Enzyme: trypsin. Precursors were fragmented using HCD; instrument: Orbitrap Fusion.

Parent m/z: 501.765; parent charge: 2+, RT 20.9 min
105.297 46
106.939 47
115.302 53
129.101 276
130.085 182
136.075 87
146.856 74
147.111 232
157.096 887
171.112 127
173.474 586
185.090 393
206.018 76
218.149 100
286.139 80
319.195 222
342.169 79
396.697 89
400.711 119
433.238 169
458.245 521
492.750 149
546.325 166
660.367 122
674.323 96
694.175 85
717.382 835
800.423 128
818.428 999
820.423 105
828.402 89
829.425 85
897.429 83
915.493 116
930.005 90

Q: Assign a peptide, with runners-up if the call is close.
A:
- SPTGNLNTAK, 99%

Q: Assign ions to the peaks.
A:
ion	m/z
y1-H2O	129.101
y1-NH3	130.085
y1	147.111
a2	157.096
b2	185.090
y2	218.149
b3	286.139
y3	319.195
y8-H2O 2+	400.711
y4	433.238
y9 2+	458.245
parent-H2O 2+	492.750
y5	546.325
y6	660.367
y7	717.382
y8-H2O	800.423
y8	818.428
y9	915.493

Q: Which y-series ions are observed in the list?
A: y1, y2, y3, y4, y5, y6, y7, y8 and y9.

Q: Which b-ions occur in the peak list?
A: b2 and b3.

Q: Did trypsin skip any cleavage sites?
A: Zero missed sites.